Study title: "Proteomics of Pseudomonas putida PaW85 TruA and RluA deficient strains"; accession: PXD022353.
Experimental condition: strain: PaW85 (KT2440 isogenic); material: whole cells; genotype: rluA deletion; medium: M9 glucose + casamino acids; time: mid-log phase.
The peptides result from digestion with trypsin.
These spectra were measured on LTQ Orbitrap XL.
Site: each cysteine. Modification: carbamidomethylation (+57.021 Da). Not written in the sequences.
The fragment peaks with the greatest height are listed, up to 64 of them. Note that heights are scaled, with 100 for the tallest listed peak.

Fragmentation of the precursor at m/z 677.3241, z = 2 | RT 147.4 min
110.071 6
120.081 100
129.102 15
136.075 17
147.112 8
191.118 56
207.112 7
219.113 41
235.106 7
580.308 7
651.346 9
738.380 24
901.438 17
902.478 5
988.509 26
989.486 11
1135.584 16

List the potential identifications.
#1 AFFSYSAGNYVK (prob. 99%)

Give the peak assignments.
y1 147.11 | y5 580.31 | y6 651.35 | y7 738.38 | y8 901.44 | b2 219.11 | y1-18 129.10 | a2 191.12 | internal FS-28 207.11 | internal FS 235.11 | imm F 120.08 | imm Y 136.08

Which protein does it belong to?
Gamma carbonic anhydrase family protein (yrdA, Q88RN4), residues 157 to 168.

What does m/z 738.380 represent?
The identity of the m/z 738.380 peak is y7: the last 7 residues (SAGNYVK), charge 1+.